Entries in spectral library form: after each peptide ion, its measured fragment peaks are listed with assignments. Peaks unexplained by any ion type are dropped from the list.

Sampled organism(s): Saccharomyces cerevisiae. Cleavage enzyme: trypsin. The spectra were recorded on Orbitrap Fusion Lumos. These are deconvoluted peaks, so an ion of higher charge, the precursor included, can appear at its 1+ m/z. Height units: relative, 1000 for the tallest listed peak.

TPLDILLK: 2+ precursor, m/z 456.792
<pre>
- Masse 181.098, Int. 16 b2-H2O
- Masse 183.149, Int. 164 int. PL-CO
- Masse 199.108, Int. 71 b2
- Masse 201.123, Int. 25 int. LD-CO
- Masse 211.144, Int. 57 int. PL
- Masse 227.175, Int. 26 int. IL
- Masse 229.118, Int. 38 int. LD
- Masse 242.186, Int. 21 y2-H2O
- Masse 260.197, Int. 127 y2
- Masse 294.181, Int. 21 b3-H2O
- Masse 312.192, Int. 21 b3
- Masse 326.171, Int. 158 int. PLD
- Masse 342.203, Int. 165 int. LDI
- Masse 373.282, Int. 77 y3
- Masse 409.208, Int. 11 b4-H2O
- Masse 427.219, Int. 55 b4
- Masse 439.256, Int. 119 int. PLDI
- Masse 447.787, Int. 25 precursor-H2O++
- Masse 486.365, Int. 80 y4
- Masse 512.308, Int. 21 a5
- Masse 522.293, Int. 25 b5-H2O
- Masse 540.303, Int. 36 b5
- Masse 552.340, Int. 114 int. PLDIL
- Masse 583.380, Int. 11 y5-H2O
- Masse 601.393, Int. 324 y5
- Masse 625.392, Int. 11 a6
- Masse 635.375, Int. 29 b6-H2O
- Masse 653.389, Int. 25 b6
- Masse 665.424, Int. 31 int. PLDILL
- Masse 714.477, Int. 510 y6
- Masse 811.529, Int. 1000 y7
</pre>
Conf.: 0.99